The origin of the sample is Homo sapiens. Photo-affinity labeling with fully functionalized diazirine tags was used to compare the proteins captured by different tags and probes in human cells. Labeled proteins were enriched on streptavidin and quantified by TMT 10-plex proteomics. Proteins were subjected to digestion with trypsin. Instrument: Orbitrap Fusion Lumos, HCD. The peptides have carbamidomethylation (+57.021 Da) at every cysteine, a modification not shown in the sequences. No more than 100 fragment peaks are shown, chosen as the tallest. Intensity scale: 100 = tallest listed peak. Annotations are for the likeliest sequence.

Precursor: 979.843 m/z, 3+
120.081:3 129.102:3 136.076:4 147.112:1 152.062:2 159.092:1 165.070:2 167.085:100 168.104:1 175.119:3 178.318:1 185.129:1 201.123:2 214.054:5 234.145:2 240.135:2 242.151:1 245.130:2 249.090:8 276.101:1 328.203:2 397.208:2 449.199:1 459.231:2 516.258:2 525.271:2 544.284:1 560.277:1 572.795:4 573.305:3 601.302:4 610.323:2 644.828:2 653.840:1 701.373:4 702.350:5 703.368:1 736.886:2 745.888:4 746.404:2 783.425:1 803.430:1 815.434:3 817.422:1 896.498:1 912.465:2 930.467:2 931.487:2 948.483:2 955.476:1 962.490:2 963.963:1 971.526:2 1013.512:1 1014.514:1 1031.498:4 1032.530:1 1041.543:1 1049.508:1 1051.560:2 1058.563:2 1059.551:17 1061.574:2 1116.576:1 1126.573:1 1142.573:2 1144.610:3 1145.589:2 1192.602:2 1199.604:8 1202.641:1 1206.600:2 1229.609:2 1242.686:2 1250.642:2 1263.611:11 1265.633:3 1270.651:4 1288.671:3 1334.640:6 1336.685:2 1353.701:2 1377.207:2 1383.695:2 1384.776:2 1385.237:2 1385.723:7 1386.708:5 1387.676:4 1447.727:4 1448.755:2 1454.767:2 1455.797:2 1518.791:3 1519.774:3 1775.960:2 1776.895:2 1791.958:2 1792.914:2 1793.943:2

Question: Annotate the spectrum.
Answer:
147.112: y1 +K
234.145: y2 +S
397.208: y3 +Y
544.284: y4 +F
601.302: y5 +G
702.350: y6 +T
815.434: y7 +L
962.490: y8 +F
1059.551: y9 +P
1206.600: y10 +M(+15.99)
1263.611: y11 +G
1334.640: y12 +A
1447.727: y13 +L
1518.791: y14 +A
249.090: b2 +TM(+15.99)
459.231: b4 +PL
560.277: b5 +T
948.483: b9
1049.508: b10 +T
129.102: y1-H2O
1041.543: y9-H2O
1199.604: y11-CH4SO
1270.651: y12-CH4SO
1454.767: y14-CH4SO
1336.685: y26-NH3(2+)
930.467: b9-H2O
1031.498: b10-H2O
1144.610: b11-H2O
242.151: internal-LAG
276.101: internal-AGM(+15.99)
120.081: F immonium
136.076: Y immonium

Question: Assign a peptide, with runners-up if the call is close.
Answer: TM(+15.99)PLTSTSLTIGSLALAGM(+15.99)PFLTGFYSK
Certainty: 90%

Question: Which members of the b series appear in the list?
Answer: b2, b4, b5, b9 and b10.

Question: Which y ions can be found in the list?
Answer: y1, y2, y3, y4, y5, y6, y7, y8, y9, y10, y11, y12, y13 and y14.